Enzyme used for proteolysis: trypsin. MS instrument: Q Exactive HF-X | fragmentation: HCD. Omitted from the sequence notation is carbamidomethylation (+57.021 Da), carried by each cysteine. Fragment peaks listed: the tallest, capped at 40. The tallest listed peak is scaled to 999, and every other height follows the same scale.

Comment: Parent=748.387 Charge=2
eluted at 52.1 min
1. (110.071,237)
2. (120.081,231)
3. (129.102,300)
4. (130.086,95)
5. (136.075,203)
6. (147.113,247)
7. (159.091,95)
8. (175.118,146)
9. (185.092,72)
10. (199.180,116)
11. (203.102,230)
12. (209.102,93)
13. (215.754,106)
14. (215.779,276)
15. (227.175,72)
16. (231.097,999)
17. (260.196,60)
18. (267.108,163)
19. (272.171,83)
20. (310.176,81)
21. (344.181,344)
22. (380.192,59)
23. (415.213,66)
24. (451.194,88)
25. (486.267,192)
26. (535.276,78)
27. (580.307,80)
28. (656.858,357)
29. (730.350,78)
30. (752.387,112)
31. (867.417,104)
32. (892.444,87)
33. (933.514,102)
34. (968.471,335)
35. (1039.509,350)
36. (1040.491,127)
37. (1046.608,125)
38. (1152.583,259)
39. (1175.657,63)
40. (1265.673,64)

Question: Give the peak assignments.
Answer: y1 +K at 147.113, y2 +Y at 310.176, y5 +GNV at 580.307, y7 +TA at 752.387, y8 +D at 867.417, y9 +T at 968.471, y10 +A at 1039.509, y11 +L at 1152.583, y12 +I at 1265.673, b2 +TE at 231.097, b3 +I at 344.181, y1-H2O at 129.102, y1-NH3 at 130.086, a2 at 203.102, IL-CO internal at 199.180, IL internal at 227.175, immonium Y at 136.075

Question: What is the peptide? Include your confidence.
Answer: TEILATDTAGNVYK, high, 99%

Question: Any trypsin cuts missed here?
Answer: No, none.

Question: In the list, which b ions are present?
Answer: b2 and b3.